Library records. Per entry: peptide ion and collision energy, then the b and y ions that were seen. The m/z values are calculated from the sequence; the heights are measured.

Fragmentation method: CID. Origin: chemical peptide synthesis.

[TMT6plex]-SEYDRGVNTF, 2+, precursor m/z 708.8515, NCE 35
- 267.134 (4) [y2]
- 317.202 (7) [b1]
- 440.722 (20) [b5^2]
- 446.245 (26) [b2]
- 469.232 (5) [b6^2]
- 518.767 (10) [b7^2]
- 537.267 (1) [y5]
- 575.788 (38) [b8^2]
- 609.308 (14) [b3]
- 626.312 (41) [b9^2]
- 693.368 (100) [y6]
- 724.335 (96) [b4]
- 808.395 (6) [y7]
- 880.436 (6) [b5]
- 937.458 (1) [b6]
- 971.458 (35) [y8]
- 1036.526 (5) [b7]
- 1100.501 (14) [y9]
- 1150.569 (4) [b8]

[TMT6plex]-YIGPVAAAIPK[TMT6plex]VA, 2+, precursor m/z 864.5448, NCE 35
- 393.234 (25) [b1]
- 485.318 (2) [y8^2]
- 506.318 (23) [b2]
- 546.381 (2) [y3]
- 563.339 (19) [b3]
- 643.434 (100) [y4]
- 660.392 (2) [b4]
- 756.518 (16) [y5]
- 759.460 (15) [b5]
- 770.487 (33) [b11^2]
- 820.021 (26) [b12^2]
- 827.555 (13) [y6]
- 830.497 (18) [b6]
- 898.592 (13) [y7]
- 901.534 (15) [b7]
- 969.629 (12) [y8]
- 972.572 (33) [b8]
- 1068.698 (1) [y9]
- 1085.656 (45) [b9]
- 1165.751 (18) [y10]
- 1222.772 (29) [y11]
- 1335.856 (12) [y12]

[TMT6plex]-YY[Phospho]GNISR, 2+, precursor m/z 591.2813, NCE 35
- 175.119 (17) [y1]
- 245.143 (16) [y4^2]
- 262.151 (37) [y2]
- 375.235 (16) [y3]
- 393.234 (19) [b1]
- 489.278 (7) [y4]
- 546.299 (8) [y5]
- 636.263 (14) [b2]
- 693.285 (8) [b3]
- 789.329 (27) [y6]
- 807.328 (67) [b4]
- 920.412 (100) [b5]
- 1007.444 (37) [b6]

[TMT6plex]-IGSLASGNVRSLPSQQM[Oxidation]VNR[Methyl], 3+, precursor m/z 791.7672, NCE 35
- 303.178 (3) [y2]
- 343.254 (25) [b1]
- 400.276 (8) [b2]
- 402.246 (4) [y3]
- 446.719 (6) [y7^2]
- 487.308 (15) [b3]
- 495.245 (10) [y8^2]
- 549.281 (2) [y4]
- 551.787 (4) [y9^2]
- 592.851 (51) [b10^2]
- 595.303 (3) [y10^2]
- 600.392 (23) [b4]
- 636.367 (31) [b11^2]
- 671.429 (26) [b5]
- 673.354 (6) [y11^2]
- 677.340 (10) [y5]
- 692.909 (74) [b12^2]
- 722.888 (7) [y12^2]
- 758.461 (45) [b6]
- 779.910 (18) [y13^2]
- 784.952 (11) [b14^2]
- 805.398 (2) [y6]
- 808.420 (4) [y14^2]
- 815.482 (3) [b7]
- 848.981 (29) [b15^2]
- 851.936 (14) [y15^2]
- 887.455 (27) [y16^2]
- 892.431 (5) [y7]
- 913.010 (36) [b16^2]
- 929.525 (22) [b8]
- 943.997 (13) [y17^2]
- 986.528 (24) [b17^2]
- 987.513 (23) [y18^2]
- 989.483 (42) [y8]
- 1016.024 (100) [y19^2]
- 1028.594 (14) [b9]
- 1036.062 (21) [b18^2]
- 1093.083 (62) [b19^2]
- 1102.567 (21) [y9]
- 1184.695 (2) [b10]
- 1189.599 (16) [y10]
- 1384.811 (5) [b12]

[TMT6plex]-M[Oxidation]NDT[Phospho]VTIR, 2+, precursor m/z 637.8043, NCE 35
- 288.203 (2) [y2]
- 389.251 (7) [y3]
- 488.319 (14) [y4]
- 606.275 (100) [b3]
- 669.333 (2) [y5]
- 787.289 (1) [b4]

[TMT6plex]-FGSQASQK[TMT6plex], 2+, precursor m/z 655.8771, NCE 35
- 331.705 (2) [y4^2]
- 376.276 (56) [y1]
- 377.239 (64) [b1]
- 395.735 (1) [y5^2]
- 434.260 (24) [b2]
- 439.251 (1) [y6^2]
- 504.334 (30) [y2]
- 521.292 (21) [b3]
- 591.366 (100) [y3]
- 649.351 (37) [b4]
- 662.403 (30) [y4]
- 720.388 (35) [b5]
- 790.462 (18) [y5]
- 807.420 (23) [b6]
- 877.494 (22) [y6]
- 934.516 (85) [y7]
- 935.478 (57) [b7]